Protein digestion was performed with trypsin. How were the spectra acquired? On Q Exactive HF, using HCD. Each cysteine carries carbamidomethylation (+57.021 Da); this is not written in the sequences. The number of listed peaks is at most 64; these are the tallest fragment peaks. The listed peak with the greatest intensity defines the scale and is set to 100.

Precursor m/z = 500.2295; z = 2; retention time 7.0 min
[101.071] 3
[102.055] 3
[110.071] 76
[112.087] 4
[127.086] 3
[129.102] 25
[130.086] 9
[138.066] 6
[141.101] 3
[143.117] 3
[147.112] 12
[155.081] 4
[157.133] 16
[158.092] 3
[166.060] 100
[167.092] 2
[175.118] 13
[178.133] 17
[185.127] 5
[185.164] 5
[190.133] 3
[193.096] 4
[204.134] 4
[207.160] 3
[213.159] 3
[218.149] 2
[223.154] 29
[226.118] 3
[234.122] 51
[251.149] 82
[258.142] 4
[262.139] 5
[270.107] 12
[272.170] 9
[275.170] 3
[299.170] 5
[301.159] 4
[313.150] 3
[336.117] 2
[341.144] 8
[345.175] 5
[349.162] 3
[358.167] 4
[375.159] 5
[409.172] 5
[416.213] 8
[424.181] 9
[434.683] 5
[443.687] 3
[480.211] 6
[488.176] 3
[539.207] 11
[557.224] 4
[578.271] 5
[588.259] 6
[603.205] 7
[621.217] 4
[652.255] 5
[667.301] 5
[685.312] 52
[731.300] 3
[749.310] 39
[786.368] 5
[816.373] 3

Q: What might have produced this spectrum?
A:
* IHPGDAM(+15.99)DK | firm

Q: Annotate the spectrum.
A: [(110.071, "Imm-H"), (129.102, "y1-H2O"), (130.086, "y1-NH3"), (147.112, "y1"), (223.154, "a2"), (251.149, "b2"), (262.139, "y2"), (270.107, "PGD internal"), (341.144, "PGDA internal"), (345.175, "y3-CH4SO"), (375.159, "y7^2"), (409.172, "y3"), (416.213, "y4-CH4SO"), (434.683, "y8-H2O^2"), (443.687, "y8^2"), (480.211, "y4"), (488.176, "PGDAM(+15.99) internal"), (588.259, "y6-CH4SO"), (603.205, "PGDAM(+15.99)D internal"), (652.255, "y6"), (685.312, "y7-CH4SO"), (731.300, "y7-H2O"), (749.310, "y7")]

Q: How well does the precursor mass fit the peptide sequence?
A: The mass error is -4.7 ppm, as the calculated m/z is 500.2318.

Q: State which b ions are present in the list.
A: b2.

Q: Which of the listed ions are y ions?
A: y1, y2, y3, y4, y6, y7 and y8.

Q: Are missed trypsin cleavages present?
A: There are none.